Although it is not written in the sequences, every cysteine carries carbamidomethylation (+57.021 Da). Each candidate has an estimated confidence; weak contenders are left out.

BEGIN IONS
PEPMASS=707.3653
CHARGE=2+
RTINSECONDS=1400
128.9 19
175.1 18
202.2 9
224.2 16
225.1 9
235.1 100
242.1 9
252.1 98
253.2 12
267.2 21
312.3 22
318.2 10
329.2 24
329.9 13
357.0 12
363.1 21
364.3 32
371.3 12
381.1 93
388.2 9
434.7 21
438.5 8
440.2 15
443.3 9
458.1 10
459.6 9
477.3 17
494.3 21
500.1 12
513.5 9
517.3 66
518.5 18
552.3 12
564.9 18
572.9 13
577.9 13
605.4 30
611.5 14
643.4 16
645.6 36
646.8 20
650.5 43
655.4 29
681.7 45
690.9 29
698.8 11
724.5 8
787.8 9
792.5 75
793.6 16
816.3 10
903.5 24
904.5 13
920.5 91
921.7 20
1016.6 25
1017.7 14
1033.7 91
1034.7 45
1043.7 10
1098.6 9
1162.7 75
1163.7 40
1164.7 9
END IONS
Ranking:
1. NHELQFKTSPGR, 0.99
Molecular formula: C61H96N20O19; Theoretical neutral mass: 1412.7161 Da; Precursor mass error: -0.0 ppm; Intensity explained: 69%; Bond coverage: 9 of 11; Precursor neutral mass: 1412.716 Da
Explained peaks: 235.1: b2-NH3, 252.1: b2, 381.1: b3, 1033.7: y9, 920.5: y8, 792.5: y7, 1162.7: y10, 517.3: y5, 1034.7: y9 13C, 650.5: y11²⁺, 1163.7: y10 13C, 645.6: y6, 364.3: b3-NH3, 605.4: b5-NH3, 1016.6: y9-NH3, 903.5: y8-NH3, 329.2: y3, 312.3: y3-NH3, 494.3: b4, 363.1: b3-H2O, 175.1: y1, 518.5: y5 13C, 477.3: b4-NH3, 793.6: y7 13C, 224.2: a2, 1017.7: y9-NH3 13C, 904.5: y8-NH3 13C

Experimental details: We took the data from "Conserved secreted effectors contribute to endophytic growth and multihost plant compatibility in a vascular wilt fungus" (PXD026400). The specimen is from Fusarium oxysporum f. sp. lycopersici 4287. The sample: strain: 4287; extract: secreted proteins, 3 kDa cutoff concentrate, in-gel trypsin digest. The protease here was trypsin. Measured on LTQ Orbitrap Elite. Expect fragment mass errors of up to 0.5 m/z.